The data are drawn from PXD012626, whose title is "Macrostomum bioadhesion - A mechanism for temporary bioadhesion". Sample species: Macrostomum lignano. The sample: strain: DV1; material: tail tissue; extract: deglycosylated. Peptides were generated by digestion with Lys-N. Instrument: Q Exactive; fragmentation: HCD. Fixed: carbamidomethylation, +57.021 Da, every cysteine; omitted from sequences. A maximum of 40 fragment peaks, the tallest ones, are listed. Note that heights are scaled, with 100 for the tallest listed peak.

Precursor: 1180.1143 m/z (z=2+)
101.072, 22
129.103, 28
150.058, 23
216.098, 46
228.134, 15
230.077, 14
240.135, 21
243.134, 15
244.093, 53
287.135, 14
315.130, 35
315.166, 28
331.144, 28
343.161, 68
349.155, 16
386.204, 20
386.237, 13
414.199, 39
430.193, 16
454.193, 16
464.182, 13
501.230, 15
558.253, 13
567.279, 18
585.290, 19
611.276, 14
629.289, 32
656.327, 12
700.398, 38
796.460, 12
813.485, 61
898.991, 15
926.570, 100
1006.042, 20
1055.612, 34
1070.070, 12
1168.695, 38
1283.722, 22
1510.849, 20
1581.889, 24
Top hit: KEKSNLLIEIDNLASQVDQAM - 99%
PTMs: none | Precursor mass error: +1.7 ppm | Matched intensity: 84% | Backbone bonds with an ion: 14 of 20 | Observed mass: 2358.214 Da | Order not fixed by the main ion series: K1-K3, S4-L6, N12-L13, S15-Q16
What each peak is:
| m/z | ion |
|---|---|
| 150.058 | y1 |
| 349.155 | y3 |
| 464.182 | y4 |
| 386.237 | b3 |
| 700.398 | b6 |
| 813.485 | b7 |
| 926.570 | b8 |
| 1055.612 | b9 |
| 1168.695 | b10 |
| 1283.722 | b11 |
| 1510.849 | b13 |
| 1581.889 | b14 |
| 898.991 | b16 2+ |
| 1006.042 | b18 2+ |
| 1070.070 | b19 2+ |
| 331.144 | y3-H2O |
| 240.135 | b2-H2O |
| 796.460 | b7-NH3 |
| 216.098 | int SQ |
| 228.134 | int NL |
| 230.077 | int DN |
| 243.134 | int IE |
| 244.093 | int DQ |
| 287.135 | int ASQ |
| 315.130 | int DQA |
| 315.166 | int SNL |
| 343.161 | int IDN |
| 386.204 | int NLAS |
| 414.199 | int DNLA |
| 430.193 | int SQVD |
| 101.072 | immonium Q |